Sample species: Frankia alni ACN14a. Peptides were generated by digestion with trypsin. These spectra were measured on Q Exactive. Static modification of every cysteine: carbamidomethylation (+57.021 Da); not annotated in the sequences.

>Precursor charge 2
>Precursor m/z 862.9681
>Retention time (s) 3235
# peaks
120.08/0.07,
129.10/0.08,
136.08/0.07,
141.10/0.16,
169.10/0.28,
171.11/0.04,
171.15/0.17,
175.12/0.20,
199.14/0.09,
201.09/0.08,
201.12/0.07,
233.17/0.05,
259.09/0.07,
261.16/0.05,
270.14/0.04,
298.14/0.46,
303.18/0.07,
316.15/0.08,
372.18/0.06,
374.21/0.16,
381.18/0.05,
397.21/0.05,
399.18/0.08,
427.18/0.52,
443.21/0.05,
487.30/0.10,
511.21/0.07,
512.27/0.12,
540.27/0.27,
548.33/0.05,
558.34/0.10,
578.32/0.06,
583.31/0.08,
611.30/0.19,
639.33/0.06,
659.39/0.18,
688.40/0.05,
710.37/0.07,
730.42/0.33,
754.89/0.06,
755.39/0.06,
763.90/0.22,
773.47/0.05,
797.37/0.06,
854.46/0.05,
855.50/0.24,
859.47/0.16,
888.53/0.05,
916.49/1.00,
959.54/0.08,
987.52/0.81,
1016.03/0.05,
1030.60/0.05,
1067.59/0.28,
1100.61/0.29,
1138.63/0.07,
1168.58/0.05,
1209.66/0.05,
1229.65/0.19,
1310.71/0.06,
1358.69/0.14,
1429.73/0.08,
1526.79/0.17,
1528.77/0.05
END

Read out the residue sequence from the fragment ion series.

The 2+ precursor at m/z 862.9681 corresponds to a neutral mass of 1723.922 Da.

y series | from C-terminus | start H2O + H+ (19.018):
y1 175.12: +156.10 = R
y2 303.18: +128.06 = Q
y3 374.21: +71.03 = A
y4 487.30: +113.09 = L/I
y5 558.34: +71.04 = A
y6 659.39: +101.05 = T
y7 730.42: +71.03 = A
y8 859.47: +129.05 = E
y9 916.49: +57.02 = G
y10 987.52: +71.03 = A
y11 1100.61: +113.09 = L/I
y12 1229.65: +129.04 = E
y13 1358.69: +129.04 = E
y14 1429.73: +71.04 = A
y15 1526.79: +97.06 = P
Step from the final y ion to the whole peptide (MH+): 198.14 = perhaps V + V

Sequence with mass gaps: [gap 198.14]PAEELAGEATALAQR. Read L as L or I.

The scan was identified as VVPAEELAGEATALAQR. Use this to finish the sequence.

VV accounts for the 198.14 gap (calc. 198.137).
Total: 1723.910 Da calculated, 1723.922 Da from the precursor.

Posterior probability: 90%
Ions assigned: y(1) at 175.12, y(2) at 303.18, y(3) at 374.21, y(4) at 487.30, y(5) at 558.34, y(6) at 659.39, y(7) at 730.42, y(8) at 859.47, y(9) at 916.49, y(10) at 987.52, y(11) at 1100.61, y(12) at 1229.65, y(13) at 1358.69, y(14) at 1429.73, y(15) at 1526.79, y(15) 2+ at 763.90, b(2) at 199.14, y(15)-H2O 2+ at 754.89, a(2) at 171.15, internal-PA-CO at 141.10, internal-PA at 169.10, internal-AE at 201.09, internal-EE at 259.09, internal-PAE at 298.14, internal-EEL at 372.18, internal-VPAE at 397.21, internal-PAEE at 427.18, internal-AEEL at 443.21, internal-PAEEL at 540.27, internal-PAEELA at 611.30
Probably mixed in: VTDVTAAPDPLAALSQR/2 at m/z 862.96, with b(2) at 201.12, b(3) at 316.15, b(8) at 755.39, y(8) at 855.50, y(10) at 1067.59, y(11) at 1138.63, y(12) at 1209.66, y(13) at 1310.71